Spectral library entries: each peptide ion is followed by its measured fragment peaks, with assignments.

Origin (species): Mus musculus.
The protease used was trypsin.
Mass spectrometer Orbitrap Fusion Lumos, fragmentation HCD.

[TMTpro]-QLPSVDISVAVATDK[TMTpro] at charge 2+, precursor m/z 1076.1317
108.866 , 3;
111.016 , 3;
117.089 , 3;
117.144 , 3;
117.497 , 3;
137.678 , 5;
155.253 , 4;
158.964 , 4;
162.829 , 3;
175.119 , 8;
178.254 , 9;
178.264 , 41;
180.450 , 5;
200.470 , 4;
226.452 , 4;
230.171 , 28;
241.036 , 4;
267.744 , 5;
273.347 , 5;
286.513 , 5;
305.215 , 18 "tag ion";
330.360 , 4;
348.256 , 5;
399.188 , 11 "int PSVD";
405.279 , 15 "a1+";
416.458 , 4;
433.274 , 100 "b1+";
451.321 , 41 "y1+";
461.446 , 6;
512.272 , 7 "int PSVDI";
518.364 , 18 "a2+";
546.357 , 61 "b2+";
566.348 , 12 "y2+";
667.396 , 18 "y3+";
738.433 , 21 "y4+";
740.370 , 12;
829.519 , 8 "b5+";
837.502 , 8 "y5+";
908.541 , 24 "y6+";
944.539 , 26 "b6+";
966.536 , 8;
1013.513 , 6;
1057.618 , 8 "b7+";
1067.625 , 8 "parent-NH3++";
1095.626 , 9;
1207.718 , 6 "y9+";
1208.725 , 8 "y9+ isotope";
1314.760 , 7 "b10+";
1315.762 , 10 "b10+ isotope";
1323.767 , 7;
1606.903 , 8
Conf.: very strong, 99%

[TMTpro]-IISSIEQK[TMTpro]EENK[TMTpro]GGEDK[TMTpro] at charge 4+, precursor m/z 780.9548
158.964 , 6;
175.119 , 5;
178.255 , 13;
178.265 , 20;
230.170 , 49;
232.177 , 5;
305.214 , 26 "tag ion";
323.226 , 7;
388.289 , 11;
390.303 , 10 "a1+";
418.299 , 39 "b1+";
451.320 , 38 "y1+";
531.382 , 15 "b2+";
566.349 , 12 "y2+";
611.359 , 6;
618.416 , 7 "b3+";
678.392 , 13 "y7++";
687.440 , 5 "b4-H2O+";
705.449 , 11 "b4+";
725.414 , 5 "y11+++";
742.914 , 9 "y8++";
752.413 , 7 "y4+";
754.471 , 7 "b8++";
759.415 , 40;
771.460 , 9 "b12+++";
776.451 , 7 "parent-H2O++++";
776.701 , 11 "parent-NH3++++";
776.949 , 10 "parent-NH3++++ isotope";
777.388 , 8;
807.434 , 6 "y9++";
809.430 , 17 "y5+";
818.531 , 5 "b5+";
818.993 , 10 "b9++";
852.824 , 5;
883.514 , 9 "b10++";
890.833 , 17 "b16+++";
901.836 , 13 "y16+++";
939.531 , 11;
947.571 , 13 "b6+";
963.547 , 5;
964.214 , 4;
964.548 , 19;
981.885 , 7;
982.557 , 14;
987.558 , 40;
988.561 , 100;
1060.053 , 12;
1060.554 , 18;
1078.124 , 5;
1092.070 , 6;
1200.675 , 5;
1208.669 , 4 "y13++";
1252.194 , 6 "y14++";
1257.176 , 6;
1330.235 , 5;
1330.711 , 5;
1331.732 , 5;
1367.756 , 9;
1391.753 , 5;
1394.763 , 5;
1400.766 , 16;
1403.289 , 9;
1403.777 , 37;
1405.801 , 12
Conf.: very strong, 99%

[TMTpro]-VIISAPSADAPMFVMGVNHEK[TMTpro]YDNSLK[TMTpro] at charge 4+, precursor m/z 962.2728
153.102 , 6;
157.097 , 5 "int GV";
167.082 , 9 "int PS-H2O";
178.257 , 11;
178.267 , 7;
185.092 , 11 "int PS";
201.106 , 11 "int PM-CO";
229.101 , 24 "int PM";
230.170 , 16;
238.119 , 11 "int SAP-H2O";
256.129 , 9 "int SAP";
305.215 , 11 "tag ion";
348.174 , 4;
350.240 , 17;
353.146 , 5;
371.156 , 69 "int PSAD";
376.169 , 22 "int PMF";
376.288 , 13 "a1+";
385.759 , 12;
388.288 , 4;
404.283 , 58 "b1+";
414.200 , 4;
424.182 , 5;
442.193 , 20 "int PSADA";
447.243 , 6;
451.320 , 24 "y1+";
475.237 , 7 "int PMFV";
489.373 , 4 "a2+";
516.365 , 4;
517.367 , 68 "b2+";
539.247 , 5 "int PSADAP";
564.404 , 7 "y2+";
602.456 , 5 "a3+";
615.357 , 9;
630.452 , 52 "b3+";
651.436 , 7 "y3+";
663.297 , 4 "int PMFVMG";
663.885 , 4;
699.473 , 30 "b4-H2O+";
717.483 , 52 "b4+";
738.441 , 8 "y7++";
760.526 , 7 "a5+";
765.480 , 21 "y4+";
770.510 , 49 "b5-H2O+";
787.520 , 6;
788.521 , 100 "b5+";
802.961 , 9 "y8++";
871.490 , 11 "y9++";
873.129 , 8 "y17+++";
880.508 , 10 "y5+";
919.997 , 4 "y10-NH3++";
928.512 , 11 "y10++";
972.607 , 5 "b7+";
978.045 , 4 "y11++";
1006.556 , 21 "y12++";
1043.551 , 8;
1072.076 , 18 "y13++";
1121.610 , 11;
1158.670 , 20 "b9+";
1195.145 , 8 "y15++";
1229.708 , 25 "b10+";
1231.634 , 5;
1309.195 , 12 "y17++";
1345.206 , 4
Conf.: very strong, 99%